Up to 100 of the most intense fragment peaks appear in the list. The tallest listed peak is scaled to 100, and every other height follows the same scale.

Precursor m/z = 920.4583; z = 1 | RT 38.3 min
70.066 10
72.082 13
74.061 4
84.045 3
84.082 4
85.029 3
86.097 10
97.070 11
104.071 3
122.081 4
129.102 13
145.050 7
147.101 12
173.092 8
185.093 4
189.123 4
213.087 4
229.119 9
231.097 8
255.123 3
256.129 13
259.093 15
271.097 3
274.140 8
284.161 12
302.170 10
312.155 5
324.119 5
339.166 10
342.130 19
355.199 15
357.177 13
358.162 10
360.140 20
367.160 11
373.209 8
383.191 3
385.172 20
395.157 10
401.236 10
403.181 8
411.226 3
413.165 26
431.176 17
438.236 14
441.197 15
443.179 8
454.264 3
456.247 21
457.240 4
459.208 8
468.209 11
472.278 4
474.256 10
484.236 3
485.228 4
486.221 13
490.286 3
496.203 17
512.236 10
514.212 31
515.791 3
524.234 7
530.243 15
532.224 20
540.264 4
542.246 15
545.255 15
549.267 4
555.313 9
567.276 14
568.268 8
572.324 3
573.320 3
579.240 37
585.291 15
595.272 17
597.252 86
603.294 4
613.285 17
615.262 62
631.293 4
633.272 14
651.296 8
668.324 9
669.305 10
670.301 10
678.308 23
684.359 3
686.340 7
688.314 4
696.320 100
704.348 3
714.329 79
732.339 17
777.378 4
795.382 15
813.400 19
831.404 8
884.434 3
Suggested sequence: EETATTVVA
Estimated probability: 99%
PTMs: none | Theoretical neutral mass: 919.4498 Da | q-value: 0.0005 | Source protein: E3 ubiquitin-protein ligase synoviolin (SYVN1, Q86TM6) | Organism: Homo sapiens | Order not fixed by the main ion series: none
Peak assignments: 189.123 y2+; 490.286 y5+; 259.093 b2+; 360.140 b3+; 431.176 b4+; 532.224 b5+; 633.272 b6+; 732.339 b7+; 831.404 b8+; 472.278 y5-H2O+; 413.165 b4-H2O+; 514.212 b5-H2O+; 615.262 b6-H2O+; 714.329 b7-H2O+; 813.400 b8-H2O+; 231.097 a2+; 403.181 a4+; 704.348 a7+; 256.129 internal TAT-H2O; 274.140 internal TAT; 284.161 internal TTV-H2O; 302.170 internal TTV; 373.209 internal ATTV; 401.236 internal TTVV; 72.082 immonium V; 74.061 immonium T; 84.045 immonium E-H2O

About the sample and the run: Derived from Homo sapiens. The sample: strain: HMy2.C1R transfected with HLA-B*40:02; material: B lymphoblastoid cells; extract: HLA class I-bound peptides (W6/32 immunoaffinity, acid elution). Enzyme field: none; sample not digested. Recorded with HCD fragmentation (instrument: Q Exactive).